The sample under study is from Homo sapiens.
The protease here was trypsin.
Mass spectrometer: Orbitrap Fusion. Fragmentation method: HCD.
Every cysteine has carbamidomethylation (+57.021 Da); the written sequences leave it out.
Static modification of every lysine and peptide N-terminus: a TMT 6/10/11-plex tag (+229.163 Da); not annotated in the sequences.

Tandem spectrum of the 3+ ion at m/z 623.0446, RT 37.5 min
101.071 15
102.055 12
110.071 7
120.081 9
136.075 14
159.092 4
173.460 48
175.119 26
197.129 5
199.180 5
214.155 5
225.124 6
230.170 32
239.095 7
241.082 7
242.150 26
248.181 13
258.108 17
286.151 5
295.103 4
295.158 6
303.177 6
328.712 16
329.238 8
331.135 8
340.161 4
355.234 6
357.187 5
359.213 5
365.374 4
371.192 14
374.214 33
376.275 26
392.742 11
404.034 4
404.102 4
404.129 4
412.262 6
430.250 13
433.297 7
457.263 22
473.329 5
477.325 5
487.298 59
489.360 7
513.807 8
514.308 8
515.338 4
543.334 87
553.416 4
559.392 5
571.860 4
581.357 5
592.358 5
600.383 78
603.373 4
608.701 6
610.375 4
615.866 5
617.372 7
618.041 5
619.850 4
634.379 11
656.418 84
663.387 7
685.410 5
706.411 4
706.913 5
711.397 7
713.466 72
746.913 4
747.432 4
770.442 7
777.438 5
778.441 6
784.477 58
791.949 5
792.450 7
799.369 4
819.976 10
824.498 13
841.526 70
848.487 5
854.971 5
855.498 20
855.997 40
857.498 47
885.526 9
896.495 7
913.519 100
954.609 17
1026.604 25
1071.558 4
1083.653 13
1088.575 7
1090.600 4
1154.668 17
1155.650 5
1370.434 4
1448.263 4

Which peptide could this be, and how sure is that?
EALLQELQLIIAQR
Estimated confidence: almost certain, 99%

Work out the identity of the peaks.
b6 = 913.52, b3 = 543.33, b4 = 656.42, y5 = 600.38, y6 = 713.47, y7 = 841.53, y4 = 487.30, b5 = 784.48, y3 = 374.21, cleaved tag = 230.17, LQ internal = 242.15, y1 = 175.12, b7 = 1026.60, QE internal = 258.11, b8 = 1154.67, y8 = 954.61, immonium Q = 101.07, LQE internal = 371.19, y9 = 1083.65, y7-NH3 = 824.50, b2 = 430.25, immonium E = 102.06, a6 = 885.53, b6-NH3 = 896.50, prec-NH3+++ = 617.37, y2 = 303.18, LLQ internal = 355.23, b1 = 359.21, y3-NH3 = 357.19, y2-NH3 = 286.15, LQ-CO internal = 214.16, a3 = 515.34

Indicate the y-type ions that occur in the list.
y1, y2, y3, y4, y5, y6, y7, y8 and y9.